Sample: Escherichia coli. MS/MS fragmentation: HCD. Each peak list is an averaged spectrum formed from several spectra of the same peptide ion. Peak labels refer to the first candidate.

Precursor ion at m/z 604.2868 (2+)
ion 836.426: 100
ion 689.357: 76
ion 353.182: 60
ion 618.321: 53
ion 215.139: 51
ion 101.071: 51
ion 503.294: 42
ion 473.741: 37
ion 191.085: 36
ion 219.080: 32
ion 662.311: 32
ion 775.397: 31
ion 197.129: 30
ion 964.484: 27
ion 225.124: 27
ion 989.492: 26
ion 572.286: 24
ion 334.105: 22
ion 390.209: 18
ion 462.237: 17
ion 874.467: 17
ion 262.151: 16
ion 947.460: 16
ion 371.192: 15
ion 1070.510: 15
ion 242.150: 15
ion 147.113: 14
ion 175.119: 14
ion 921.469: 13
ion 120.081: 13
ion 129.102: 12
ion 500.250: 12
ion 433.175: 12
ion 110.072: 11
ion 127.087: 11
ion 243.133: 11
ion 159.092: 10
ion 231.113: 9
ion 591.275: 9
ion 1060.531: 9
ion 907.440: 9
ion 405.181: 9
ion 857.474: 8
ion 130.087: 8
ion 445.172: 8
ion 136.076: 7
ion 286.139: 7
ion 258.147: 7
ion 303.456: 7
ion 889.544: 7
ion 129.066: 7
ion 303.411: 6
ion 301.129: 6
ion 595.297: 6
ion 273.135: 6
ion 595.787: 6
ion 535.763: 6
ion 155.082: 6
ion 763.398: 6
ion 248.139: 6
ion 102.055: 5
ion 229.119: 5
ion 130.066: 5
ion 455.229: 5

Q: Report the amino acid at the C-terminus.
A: That is lysine (K).

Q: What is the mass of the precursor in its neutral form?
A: Applying (m/z − 1.00728) × 2 yields 1206.559 Da.

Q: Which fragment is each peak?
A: 102.06 [immonium E], 129.10 [y1-H2O], 130.09 [y1-NH3], 147.11 [y1], 155.08 [b2-CH4SO], 159.09 [immonium W], 191.09 [a2], 219.08 [b2], 258.15 [y2-H2O], 286.14 [int. ADV], 334.11 [b3], 405.18 [a4], 433.18 [b4], 445.17 [int. EWE], 462.24 [y3], 500.25 [int. IAEW], 572.29 [prec-CH4SO++], 591.28 [y4], 662.31 [y5], 775.40 [y6], 874.47 [y7], 989.49 [y8], 1060.53 [y9]

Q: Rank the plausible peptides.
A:
1) M(ox)ADVIAEWEK 0.99

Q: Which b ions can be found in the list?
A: b2, b3 and b4.

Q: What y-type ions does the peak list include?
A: y1, y3, y4, y5, y6, y7, y8 and y9.

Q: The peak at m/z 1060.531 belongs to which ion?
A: That's y9 at m/z 1060.531, in other words the last 9 residues (ADVIAEWEK), charge 1+.